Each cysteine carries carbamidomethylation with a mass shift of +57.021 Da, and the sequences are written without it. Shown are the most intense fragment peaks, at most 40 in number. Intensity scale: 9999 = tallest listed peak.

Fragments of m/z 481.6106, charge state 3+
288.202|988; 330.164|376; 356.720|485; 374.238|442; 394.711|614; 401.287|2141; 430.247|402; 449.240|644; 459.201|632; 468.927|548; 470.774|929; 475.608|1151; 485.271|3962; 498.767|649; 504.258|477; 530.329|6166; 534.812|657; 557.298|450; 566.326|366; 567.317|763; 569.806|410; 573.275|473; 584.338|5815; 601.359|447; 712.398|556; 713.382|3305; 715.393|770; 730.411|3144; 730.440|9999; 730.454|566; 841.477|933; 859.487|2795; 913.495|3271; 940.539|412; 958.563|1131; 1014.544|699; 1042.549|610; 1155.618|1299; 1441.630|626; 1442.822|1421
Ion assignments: 288.20 = y2+, 401.29 = y3+, 530.33 = y4+, 730.44 = y5+, 859.49 = y6+, 430.25 = y6++, 958.56 = y7+, 485.27 = b4+, 584.34 = b5+, 713.38 = b6+, 913.50 = b7+, 1042.55 = b8+, 1155.62 = b9+, 356.72 = y5-H2O++, 841.48 = y6-H2O+, 940.54 = y7-H2O+, 470.77 = y7-H2O++, 566.33 = b5-H2O+, 567.32 = b5-NH3+, 569.81 = b9-NH3++, 1014.54 = a8+, 475.61 = precursor-H2O+++, 1442.82 = precursor+, 330.16 = internal EK[Lactyl]
Suggested sequence: KLDQVEK[Lactyl]ELLR
ID confidence: 90%
Modifications: lactylation on K7; Calculated monoisotopic mass: 1441.8140 Da; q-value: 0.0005; Source protein: ATP synthase peripheral stalk subunit OSCP, mitochondrial (Atp5po, Q9DB20); Residues: 54-64; Organism: Mus musculus; Stretches of unproven order: K1-Q4, L10-R11

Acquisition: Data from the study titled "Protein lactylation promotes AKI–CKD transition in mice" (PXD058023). This one is from Mus musculus. Proteins were digested with trypsin. The instrument was timsTOF Pro. The software merged each recognised isotope cluster into one peak at charge 1.